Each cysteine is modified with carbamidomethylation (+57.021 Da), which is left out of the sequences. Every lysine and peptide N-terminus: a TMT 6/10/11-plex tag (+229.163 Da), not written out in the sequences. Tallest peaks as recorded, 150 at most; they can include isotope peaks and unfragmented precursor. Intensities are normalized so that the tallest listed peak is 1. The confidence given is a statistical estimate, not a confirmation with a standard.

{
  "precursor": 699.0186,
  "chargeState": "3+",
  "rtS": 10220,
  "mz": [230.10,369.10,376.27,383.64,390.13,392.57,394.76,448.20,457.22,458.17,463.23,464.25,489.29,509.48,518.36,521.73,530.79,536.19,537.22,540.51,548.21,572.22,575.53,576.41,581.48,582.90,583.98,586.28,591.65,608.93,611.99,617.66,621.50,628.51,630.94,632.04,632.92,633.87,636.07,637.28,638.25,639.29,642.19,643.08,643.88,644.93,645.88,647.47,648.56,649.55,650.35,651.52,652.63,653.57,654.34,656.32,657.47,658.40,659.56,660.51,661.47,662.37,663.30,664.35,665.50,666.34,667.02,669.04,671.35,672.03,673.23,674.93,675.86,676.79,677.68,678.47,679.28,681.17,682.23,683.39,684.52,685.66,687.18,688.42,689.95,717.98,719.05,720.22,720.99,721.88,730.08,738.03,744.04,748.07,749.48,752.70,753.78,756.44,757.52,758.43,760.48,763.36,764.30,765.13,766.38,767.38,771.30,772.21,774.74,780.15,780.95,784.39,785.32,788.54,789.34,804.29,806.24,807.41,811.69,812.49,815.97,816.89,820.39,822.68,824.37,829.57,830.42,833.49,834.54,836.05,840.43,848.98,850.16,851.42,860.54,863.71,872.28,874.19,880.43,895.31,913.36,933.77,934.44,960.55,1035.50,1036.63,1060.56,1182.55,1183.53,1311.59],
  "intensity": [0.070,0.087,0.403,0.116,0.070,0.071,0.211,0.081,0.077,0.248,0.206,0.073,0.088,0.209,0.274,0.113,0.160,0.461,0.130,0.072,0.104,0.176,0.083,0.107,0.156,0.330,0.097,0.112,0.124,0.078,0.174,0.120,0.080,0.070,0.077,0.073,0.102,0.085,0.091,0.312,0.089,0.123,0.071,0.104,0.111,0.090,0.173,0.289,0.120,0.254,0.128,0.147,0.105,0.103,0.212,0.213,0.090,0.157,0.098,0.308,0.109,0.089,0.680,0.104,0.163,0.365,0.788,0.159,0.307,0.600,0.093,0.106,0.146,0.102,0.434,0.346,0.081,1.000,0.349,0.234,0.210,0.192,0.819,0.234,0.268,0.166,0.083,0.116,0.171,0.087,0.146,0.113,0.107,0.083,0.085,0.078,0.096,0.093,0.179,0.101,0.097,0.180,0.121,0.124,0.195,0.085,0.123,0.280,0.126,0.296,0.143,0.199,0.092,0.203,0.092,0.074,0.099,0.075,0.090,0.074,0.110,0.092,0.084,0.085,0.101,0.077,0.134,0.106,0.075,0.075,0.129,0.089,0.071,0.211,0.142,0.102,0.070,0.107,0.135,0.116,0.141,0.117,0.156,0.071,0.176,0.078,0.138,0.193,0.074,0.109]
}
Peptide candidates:
1. PFFAAGNTFEM(ox)TCK, probability 99%
Calculated monoisotopic mass: 2094.0320 Da; Mass error: +0.9 ppm; Share of listed intensity explained: 21%; Protein: Prostaglandin F2 receptor negative regulator (Ptgfrn, Q9WV91); Precursor neutral mass: 2094.034 Da; Order taken from the database: P1-F3
Annotation: y1 (376.27); y4++ (392.57); b8++ or y2-H2O (518.36); y2 (536.19); y2 13C (537.22); y7++ (581.48); b9-H2O++ (582.90); b3 (621.50); y3 (637.28); b10++ (656.32); y9++ (667.02); b11++ (730.08); y11++ (738.03); b5 (763.36); y4 (784.39); y4 13C (785.32); b6 (820.39); b13++ (860.54); y5 (913.36); b7 (934.44); b8 (1035.50); b8 13C (1036.63); y6 (1060.56); b9 (1182.55); b9 13C (1183.53); b10 (1311.59)

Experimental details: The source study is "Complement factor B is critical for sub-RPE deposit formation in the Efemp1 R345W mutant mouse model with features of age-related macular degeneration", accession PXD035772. The sample was sourced from Mus musculus. The protease here was trypsin. Instrument used: Orbitrap Fusion Lumos. Fragmentation used: CID. MS2 resolution: low (0.5 m/z tolerance).